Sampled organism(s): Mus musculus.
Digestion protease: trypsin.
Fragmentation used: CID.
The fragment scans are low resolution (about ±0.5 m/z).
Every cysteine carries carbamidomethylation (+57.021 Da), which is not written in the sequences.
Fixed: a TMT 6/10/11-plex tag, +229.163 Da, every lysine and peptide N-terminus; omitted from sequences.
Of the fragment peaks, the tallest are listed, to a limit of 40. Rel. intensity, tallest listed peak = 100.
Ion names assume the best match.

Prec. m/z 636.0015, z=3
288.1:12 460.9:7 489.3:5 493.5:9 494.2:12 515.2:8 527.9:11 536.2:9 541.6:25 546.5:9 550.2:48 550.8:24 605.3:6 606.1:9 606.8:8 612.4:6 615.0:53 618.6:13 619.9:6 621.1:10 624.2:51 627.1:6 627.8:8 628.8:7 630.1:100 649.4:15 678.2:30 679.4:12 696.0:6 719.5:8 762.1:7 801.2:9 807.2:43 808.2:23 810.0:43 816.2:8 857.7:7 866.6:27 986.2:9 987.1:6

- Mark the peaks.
  288.1 [y2 +IR]; 515.2 [y4 +NI]; 678.2 [y5 +Y]; 807.2 [y6 +E]; 460.9 [y7^2 +I]; 489.3 [y8^2 +G]; 546.5 [y9^2 +N]; 627.1 [b3 +SYF]; 986.2 [b7]; 494.2 [b7^2]; 550.2 [b8^2 +I]; 615.0 [b9^2 +E]; 810.0 [b12^2 +YNI]; 866.6 [b13^2 +I]; 630.1 [prec-H2O^3]; 679.4 [y5 isotope]; 808.2 [y6 isotope]; 987.1 [b7 isotope]

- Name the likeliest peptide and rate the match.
  SYFSTNGIEYNIIR, probability 0.99

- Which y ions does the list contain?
  y2, y4, y5, y6, y7, y8 and y9.

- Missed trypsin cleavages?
  The peptide contains none.